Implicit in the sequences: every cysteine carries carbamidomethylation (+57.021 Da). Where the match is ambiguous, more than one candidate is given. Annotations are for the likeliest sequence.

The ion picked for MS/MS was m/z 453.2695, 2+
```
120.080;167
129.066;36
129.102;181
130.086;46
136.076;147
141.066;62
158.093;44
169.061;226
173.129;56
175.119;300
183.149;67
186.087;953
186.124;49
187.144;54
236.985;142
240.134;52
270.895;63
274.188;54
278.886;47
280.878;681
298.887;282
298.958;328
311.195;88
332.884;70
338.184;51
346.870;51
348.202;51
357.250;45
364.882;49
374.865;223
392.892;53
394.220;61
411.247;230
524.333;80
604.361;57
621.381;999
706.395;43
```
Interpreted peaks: a2 158.093, b2-NH3 169.061, y1 175.119, b2 186.087, y2 274.188, y5++ 311.195, int(PIH) 348.202, y3-NH3 394.220, y3 411.247, y4 524.333, y5-NH3 604.361, y5 621.381
Proposed sequence: ANVPIHVR
P(correct): 99%
Modified residues: none | Calculated monoisotopic mass: 904.5243 Da | Precursor mass error: +0.2 ppm | Backbone bonds with an ion: 6 of 7 | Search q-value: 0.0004 | Neutral mass: 904.524 Da | Order not shown by the fragments: A1-N2

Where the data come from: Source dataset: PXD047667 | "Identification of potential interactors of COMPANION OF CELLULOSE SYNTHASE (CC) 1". The sample material stems from Arabidopsis thaliana. Proteolysis: trypsin. The fragmentation method was HCD, and the measurements were made on Q Exactive HF.